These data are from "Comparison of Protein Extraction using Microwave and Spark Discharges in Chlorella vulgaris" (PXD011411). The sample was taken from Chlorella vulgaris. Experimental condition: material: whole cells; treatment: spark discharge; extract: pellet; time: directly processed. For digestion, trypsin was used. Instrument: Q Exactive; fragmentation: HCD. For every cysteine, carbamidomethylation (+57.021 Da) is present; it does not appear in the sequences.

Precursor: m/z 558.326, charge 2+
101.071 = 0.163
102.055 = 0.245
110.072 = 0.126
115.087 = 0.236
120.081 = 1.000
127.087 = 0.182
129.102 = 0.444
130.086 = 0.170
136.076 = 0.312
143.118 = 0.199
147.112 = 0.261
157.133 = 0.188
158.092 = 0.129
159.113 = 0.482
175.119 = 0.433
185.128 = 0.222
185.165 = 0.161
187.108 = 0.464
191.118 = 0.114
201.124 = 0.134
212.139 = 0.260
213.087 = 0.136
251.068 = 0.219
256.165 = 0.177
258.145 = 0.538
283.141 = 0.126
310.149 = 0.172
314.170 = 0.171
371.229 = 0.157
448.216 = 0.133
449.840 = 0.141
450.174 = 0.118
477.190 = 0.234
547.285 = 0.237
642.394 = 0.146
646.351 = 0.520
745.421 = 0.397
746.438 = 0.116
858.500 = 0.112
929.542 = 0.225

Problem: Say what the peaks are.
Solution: y1-NH3 at 158.092; a2 at 159.113; y1 at 175.119; b2 at 187.108; b3 at 258.145; b4 at 371.229; y4 at 448.216; y5 at 547.285; y6 at 646.351; y7 at 745.421; y8 at 858.500; y9 at 929.542

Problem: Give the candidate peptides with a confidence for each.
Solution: SVALVVVTGDR, firm, 99%

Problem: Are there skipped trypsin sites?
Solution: No, none.

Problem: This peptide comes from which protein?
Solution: F-ATPase gamma subunit (D9Q98_000222, A0A9D4TY13), residues 109 to 119.

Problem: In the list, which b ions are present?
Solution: b2, b3 and b4.